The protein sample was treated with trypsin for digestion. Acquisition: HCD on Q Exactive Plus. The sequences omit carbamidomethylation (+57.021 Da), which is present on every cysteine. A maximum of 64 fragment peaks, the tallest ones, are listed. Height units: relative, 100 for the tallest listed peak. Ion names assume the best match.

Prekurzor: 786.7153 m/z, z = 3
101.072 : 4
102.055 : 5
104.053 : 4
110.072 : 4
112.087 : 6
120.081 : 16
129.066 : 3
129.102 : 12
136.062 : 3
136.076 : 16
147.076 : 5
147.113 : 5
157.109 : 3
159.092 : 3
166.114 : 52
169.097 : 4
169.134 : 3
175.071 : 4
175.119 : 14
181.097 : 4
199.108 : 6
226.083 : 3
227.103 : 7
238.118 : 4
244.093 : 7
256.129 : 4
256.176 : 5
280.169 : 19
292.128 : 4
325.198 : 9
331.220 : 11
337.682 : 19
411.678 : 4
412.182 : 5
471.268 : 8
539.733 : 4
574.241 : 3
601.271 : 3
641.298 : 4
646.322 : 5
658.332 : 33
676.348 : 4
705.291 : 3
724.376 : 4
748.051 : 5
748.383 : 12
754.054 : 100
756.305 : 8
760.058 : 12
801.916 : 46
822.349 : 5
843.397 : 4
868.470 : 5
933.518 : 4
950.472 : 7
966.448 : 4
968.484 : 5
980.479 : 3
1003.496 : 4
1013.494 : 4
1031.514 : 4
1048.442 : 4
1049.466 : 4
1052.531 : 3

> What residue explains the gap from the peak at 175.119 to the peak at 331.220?
The step is 156.101; arginine (R) has residue mass 156.101 and matches it.

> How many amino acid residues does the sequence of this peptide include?
20 amino acid residues.

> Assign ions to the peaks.
175.119,y1
331.220,y2
166.114,y2(2+)
280.169,y4(2+)
337.682,y5(2+)
801.916,y14(2+)
968.484,y17(2+)
256.176,b2
756.305,b6
966.448,b8
157.109,y1-H2O
843.397,y7-NH3
1013.494,y9-NH3
1052.531,y19-H3PO4(2+)
120.081,b2-NH3(2+)
325.198,b3-H3PO4
658.332,b6-H3PO4
868.470,b8-H3PO4
754.054,parent-H3PO4(3+)
129.066,internal AG
292.128,internal YQ
101.072,imm Q
112.087,imm R-NH3
136.076,imm Y

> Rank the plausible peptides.
RVS[+79.9663]FADPIYQAGLADDIDRR
ID confidence: 99%
Not ruled out: n/a

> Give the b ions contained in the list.
b2, b6 and b8.

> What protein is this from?
Telomere-associated protein RIF1 (RIF1, Q5UIP0), residues 2203 to 2222.

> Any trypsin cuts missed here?
The sequence shows 2: after R1 and R19.